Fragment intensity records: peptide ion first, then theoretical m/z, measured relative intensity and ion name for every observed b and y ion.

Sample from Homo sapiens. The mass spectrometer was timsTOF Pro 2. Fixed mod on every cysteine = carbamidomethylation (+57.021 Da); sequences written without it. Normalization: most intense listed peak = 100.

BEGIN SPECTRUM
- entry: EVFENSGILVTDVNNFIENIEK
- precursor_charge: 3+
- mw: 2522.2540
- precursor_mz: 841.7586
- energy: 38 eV
276.155 | 49 (y2)
667.833 | 66 (y11^2)
718.357 | 61 (y12^2)
745.409 | 100 (y6)
767.891 | 56 (y13^2)
824.433 | 54 (y14^2)
880.975 | 81 (y15^2)
892.477 | 50 (y7)
1088.562 | 84 (b10)
1120.563 | 14 (y9)
1435.706 | 67 (y12)
END SPECTRUM

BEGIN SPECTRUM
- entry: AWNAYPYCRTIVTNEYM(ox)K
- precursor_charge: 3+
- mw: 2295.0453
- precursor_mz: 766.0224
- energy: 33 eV
258.124 | 65 (b2)
372.167 | 52 (b3)
443.204 | 72 (b4)
606.267 | 25 (b5)
642.285 | 91 (b10^2)
801.345 | 100 (y6)
845.900 | 98 (y13^2)
920.428 | 79 (b15^2)
927.432 | 60 (y14^2)
962.950 | 78 (y15^2)
1013.497 | 52 (y8)
1019.972 | 7 (y16^2)
END SPECTRUM

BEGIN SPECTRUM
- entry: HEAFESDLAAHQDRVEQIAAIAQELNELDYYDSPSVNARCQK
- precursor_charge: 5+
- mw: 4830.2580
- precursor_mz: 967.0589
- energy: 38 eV
614.257 | 51 (b5)
668.799 | 48 (b12^2)
794.365 | 68 (y13^2)
804.363 | 79 (b14^2)
851.878 | 67 (y14^2)
908.420 | 42 (y15^2)
962.484 | 100 (y8)
1029.963 | 54 (y17^2)
1059.536 | 60 (y9)
1086.505 | 55 (y18^2)
1110.027 | 58 (b20^2)
1151.026 | 52 (y19^2)
1166.569 | 43 (b21^2)
1215.056 | 33 (y20^2)
1250.574 | 54 (y21^2)
1307.116 | 54 (y22^2)
1330.639 | 61 (b24^2)
1434.695 | 19 (y25^2)
END SPECTRUM

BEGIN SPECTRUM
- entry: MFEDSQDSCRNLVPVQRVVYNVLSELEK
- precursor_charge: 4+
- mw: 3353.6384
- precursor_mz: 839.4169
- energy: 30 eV
279.116 | 58 (b2)
408.159 | 52 (b3)
685.759 | 48 (b11^2)
742.301 | 43 (b12^2)
791.835 | 90 (b13^2)
886.999 | 100 (y15^2)
END SPECTRUM

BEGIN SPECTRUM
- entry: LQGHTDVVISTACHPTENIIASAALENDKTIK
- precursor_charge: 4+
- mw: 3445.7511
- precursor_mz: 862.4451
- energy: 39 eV
436.230 | 38 (b4)
480.772 | 71 (y8^2)
489.340 | 32 (y4)
537.278 | 64 (b5)
551.809 | 51 (y10^2)
595.325 | 100 (y11^2)
604.366 | 49 (y5)
630.843 | 34 (y12^2)
652.305 | 40 (b6)
718.409 | 64 (y6)
751.373 | 38 (b7)
760.370 | 34 (b14^2)
847.452 | 42 (y7)
850.442 | 39 (b8)
865.470 | 44 (y16^2)
960.536 | 22 (y8)
963.526 | 18 (b9)
964.520 | 33 (y18^2)
980.963 | 36 (b18^2)
1031.573 | 32 (y9)
1037.505 | 46 (b19^2)
1094.047 | 47 (b20^2)
1102.610 | 26 (y10)
1189.642 | 37 (y11)
1260.679 | 46 (y12)
1382.673 | 18 (b13)
END SPECTRUM

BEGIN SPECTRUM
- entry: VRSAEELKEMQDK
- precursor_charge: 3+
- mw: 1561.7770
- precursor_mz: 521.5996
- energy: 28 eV
446.234 | 58 (y7^2)
521.239 | 29 (y4)
521.780 | 21 (b9^2)
543.289 | 100 (b5)
587.300 | 64 (b10^2)
650.281 | 44 (y5)
651.330 | 46 (b11^2)
654.311 | 33 (y11^2)
672.331 | 43 (b6)
708.843 | 50 (b12^2)
778.376 | 29 (y6)
785.415 | 44 (b7)
913.510 | 40 (b8)
END SPECTRUM